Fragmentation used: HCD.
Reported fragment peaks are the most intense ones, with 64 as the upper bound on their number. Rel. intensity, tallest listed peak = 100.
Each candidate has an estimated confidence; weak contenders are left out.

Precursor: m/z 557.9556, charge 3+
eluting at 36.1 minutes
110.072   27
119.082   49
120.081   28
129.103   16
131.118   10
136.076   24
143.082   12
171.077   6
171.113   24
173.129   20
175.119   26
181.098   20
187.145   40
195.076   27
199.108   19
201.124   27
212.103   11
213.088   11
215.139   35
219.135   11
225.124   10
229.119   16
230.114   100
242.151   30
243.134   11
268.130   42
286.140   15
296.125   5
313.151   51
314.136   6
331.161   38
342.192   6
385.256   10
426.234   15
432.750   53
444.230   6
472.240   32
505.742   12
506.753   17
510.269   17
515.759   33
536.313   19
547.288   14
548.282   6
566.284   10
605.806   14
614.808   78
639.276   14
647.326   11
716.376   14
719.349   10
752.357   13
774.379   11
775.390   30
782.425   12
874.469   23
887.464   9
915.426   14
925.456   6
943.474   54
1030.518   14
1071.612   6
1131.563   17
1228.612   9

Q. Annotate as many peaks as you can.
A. 219.14 is y2 | 510.27 is y5 | 647.33 is y6 | 775.39 is y8 | 943.47 is y10 | 472.24 is y10^2+ | 1030.52 is y11 | 515.76 is y11^2+ | 1131.56 is y12 | 566.28 is y12^2+ | 1228.61 is y13 | 614.81 is y13^2+ | 230.11 is b2 | 331.16 is b3 | 201.12 is y2-H2O | 925.46 is y10-H2O | 506.75 is y11-H2O^2+ | 605.81 is y13-H2O^2+ | 212.10 is b2-H2O | 213.09 is b2-NH3 | 313.15 is b3-H2O | 314.14 is b3-NH3 | 426.23 is b4-H2O | 171.11 is internal-PT-CO | 181.10 is internal-PT-H2O | 187.15 is internal-TL-CO | 199.11 is internal-PT | 215.14 is internal-TL | 268.13 is internal-PTS-H2O | 286.14 is internal-PTS | 110.07 is imm H

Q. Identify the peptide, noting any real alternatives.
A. TQTLPTSPAGAHGPHSL [confident]

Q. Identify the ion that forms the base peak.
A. Assignment for m/z 230.114: b2, i.e. the first 2 residues (TQ), charge 1+.

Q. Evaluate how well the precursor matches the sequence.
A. The calculated m/z is 557.9532, so the error is +4.4 ppm.